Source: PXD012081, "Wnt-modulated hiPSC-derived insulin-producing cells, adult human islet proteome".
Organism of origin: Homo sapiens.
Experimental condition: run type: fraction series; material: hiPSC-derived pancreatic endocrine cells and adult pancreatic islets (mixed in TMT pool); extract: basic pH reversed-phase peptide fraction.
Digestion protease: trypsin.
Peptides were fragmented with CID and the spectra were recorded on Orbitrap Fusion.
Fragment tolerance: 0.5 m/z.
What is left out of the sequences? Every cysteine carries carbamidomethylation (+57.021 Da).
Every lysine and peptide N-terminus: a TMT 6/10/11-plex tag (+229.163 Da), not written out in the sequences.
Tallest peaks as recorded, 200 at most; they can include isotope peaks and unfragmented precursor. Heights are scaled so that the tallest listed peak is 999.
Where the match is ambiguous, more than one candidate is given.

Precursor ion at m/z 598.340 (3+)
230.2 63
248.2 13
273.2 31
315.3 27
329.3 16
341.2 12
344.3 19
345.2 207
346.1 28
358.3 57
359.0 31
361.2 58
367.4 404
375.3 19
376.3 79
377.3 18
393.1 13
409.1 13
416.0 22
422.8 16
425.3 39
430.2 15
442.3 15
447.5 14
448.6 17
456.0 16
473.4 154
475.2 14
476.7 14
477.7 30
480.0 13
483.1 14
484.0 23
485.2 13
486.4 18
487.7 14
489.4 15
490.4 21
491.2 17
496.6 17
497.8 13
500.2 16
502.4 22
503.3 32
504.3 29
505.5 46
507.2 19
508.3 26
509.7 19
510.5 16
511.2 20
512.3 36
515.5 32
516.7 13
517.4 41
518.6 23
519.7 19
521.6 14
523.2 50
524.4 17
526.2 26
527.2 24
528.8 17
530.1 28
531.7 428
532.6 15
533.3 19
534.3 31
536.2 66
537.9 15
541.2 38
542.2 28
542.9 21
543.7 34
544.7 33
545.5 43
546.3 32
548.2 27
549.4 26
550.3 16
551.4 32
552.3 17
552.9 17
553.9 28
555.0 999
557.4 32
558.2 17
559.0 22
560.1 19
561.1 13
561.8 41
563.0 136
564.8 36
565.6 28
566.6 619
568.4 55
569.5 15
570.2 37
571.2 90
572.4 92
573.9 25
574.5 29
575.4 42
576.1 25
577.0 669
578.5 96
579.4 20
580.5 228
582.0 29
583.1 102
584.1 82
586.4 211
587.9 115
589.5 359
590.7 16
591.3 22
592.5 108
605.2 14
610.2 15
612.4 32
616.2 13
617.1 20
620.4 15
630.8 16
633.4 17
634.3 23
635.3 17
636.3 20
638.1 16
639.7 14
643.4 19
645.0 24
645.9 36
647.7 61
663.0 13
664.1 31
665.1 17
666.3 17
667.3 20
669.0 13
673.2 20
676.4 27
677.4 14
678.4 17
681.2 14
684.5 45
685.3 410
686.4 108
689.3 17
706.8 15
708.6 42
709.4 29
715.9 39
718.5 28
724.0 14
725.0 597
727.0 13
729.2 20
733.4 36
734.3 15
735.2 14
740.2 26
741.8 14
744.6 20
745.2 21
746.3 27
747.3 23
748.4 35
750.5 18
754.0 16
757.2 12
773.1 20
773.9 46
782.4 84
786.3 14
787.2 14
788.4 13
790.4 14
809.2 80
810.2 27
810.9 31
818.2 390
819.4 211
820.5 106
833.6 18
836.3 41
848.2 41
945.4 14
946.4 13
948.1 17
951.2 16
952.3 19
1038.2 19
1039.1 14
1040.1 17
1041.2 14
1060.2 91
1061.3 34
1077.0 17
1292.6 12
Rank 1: DPQDYPDKK - 0.99
Molecular formula: C72[13C]12H132N15[15N]3O24 | Calculated monoisotopic mass: 1791.9975 Da | Explained intensity: 28% | Cleavages seen: 5 of 8 | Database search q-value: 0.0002 | Protein: DNA polymerase alpha catalytic subunit (POLA1, P09884) | Precursor neutral mass: 1791.998 Da | Residues the ladder does not order: P2-Q3, Y5-D7
Ion assignments: b1 = 345.2; y2++ = 367.4; y1 = 376.3; y1 iso1 = 377.3; y4++ or b6++ = 473.4; y5++ = 555.0; b3 = 570.2; p-H2O+++ = 592.5; b4 = 685.3; b4 iso1 = 686.4; y8++ = 725.0; y2 = 733.4; y2 iso1 = 734.3